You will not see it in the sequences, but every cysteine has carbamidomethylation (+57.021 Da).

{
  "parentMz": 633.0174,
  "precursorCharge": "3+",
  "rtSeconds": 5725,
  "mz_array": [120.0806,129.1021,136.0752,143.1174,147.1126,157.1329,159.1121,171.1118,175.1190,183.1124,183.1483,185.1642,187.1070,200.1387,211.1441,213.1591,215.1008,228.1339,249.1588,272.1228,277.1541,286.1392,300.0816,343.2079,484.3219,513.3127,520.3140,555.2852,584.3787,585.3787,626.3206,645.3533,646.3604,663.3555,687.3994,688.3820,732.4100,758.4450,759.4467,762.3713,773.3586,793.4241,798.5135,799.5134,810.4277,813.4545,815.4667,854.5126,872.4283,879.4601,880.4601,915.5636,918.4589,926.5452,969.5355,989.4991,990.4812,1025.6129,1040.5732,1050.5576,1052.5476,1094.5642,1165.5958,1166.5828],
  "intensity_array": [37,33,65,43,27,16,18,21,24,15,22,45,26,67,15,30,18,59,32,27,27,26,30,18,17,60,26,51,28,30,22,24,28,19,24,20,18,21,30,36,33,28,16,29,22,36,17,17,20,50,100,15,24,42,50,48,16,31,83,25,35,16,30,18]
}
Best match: FLRPLGEIVVM(ox)APDAPR
Confidence in the match: 99%
Molecular formula: C86H141N23O23S
Calculated mass: 1896.0291 Da
Precursor error: +0.6 ppm
Explained intensity: 20%
Cleavages seen: 8 of 16
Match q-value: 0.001
Precursor neutral mass: 1896.030 Da
Stretches of unproven order: F1-E7, P13-D14, A15-P16
Peak labels: 120.08 F immonium, 175.12 y1, 343.21 y3, 513.31 b9(2+), 555.29 y5, 626.32 y6, 773.36 y7, 810.43 y15-NH3(2+), 813.45 b7, 872.43 y8, 926.55 b8, 1025.61 b9

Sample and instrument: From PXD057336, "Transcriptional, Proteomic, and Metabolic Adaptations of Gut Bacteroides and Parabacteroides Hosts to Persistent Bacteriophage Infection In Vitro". Enzymatic digestion was performed using trypsin. Tandem mass spectra were obtained on Orbitrap Exploris 480 by means of HCD fragmentation.